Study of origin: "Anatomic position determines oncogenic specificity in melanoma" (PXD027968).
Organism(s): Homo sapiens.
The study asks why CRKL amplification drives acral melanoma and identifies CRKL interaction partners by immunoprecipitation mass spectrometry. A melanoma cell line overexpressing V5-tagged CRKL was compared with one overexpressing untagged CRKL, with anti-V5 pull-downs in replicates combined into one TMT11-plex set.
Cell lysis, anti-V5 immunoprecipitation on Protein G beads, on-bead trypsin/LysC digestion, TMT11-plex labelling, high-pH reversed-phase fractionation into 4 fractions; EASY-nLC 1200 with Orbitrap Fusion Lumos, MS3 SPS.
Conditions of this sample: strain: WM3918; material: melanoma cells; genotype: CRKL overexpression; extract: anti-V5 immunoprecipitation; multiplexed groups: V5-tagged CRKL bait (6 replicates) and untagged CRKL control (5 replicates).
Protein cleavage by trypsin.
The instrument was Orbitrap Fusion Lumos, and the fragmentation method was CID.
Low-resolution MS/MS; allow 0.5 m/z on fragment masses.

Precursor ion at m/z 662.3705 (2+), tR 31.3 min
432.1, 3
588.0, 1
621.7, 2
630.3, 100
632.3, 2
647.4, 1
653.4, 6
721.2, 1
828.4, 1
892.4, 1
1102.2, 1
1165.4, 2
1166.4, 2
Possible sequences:
1. [+229.1629]-SDLQM[+15.9949]QK[+229.1629] - weak
Annotated peaks:
  653.4 p-H2O²⁺
  432.1 b_2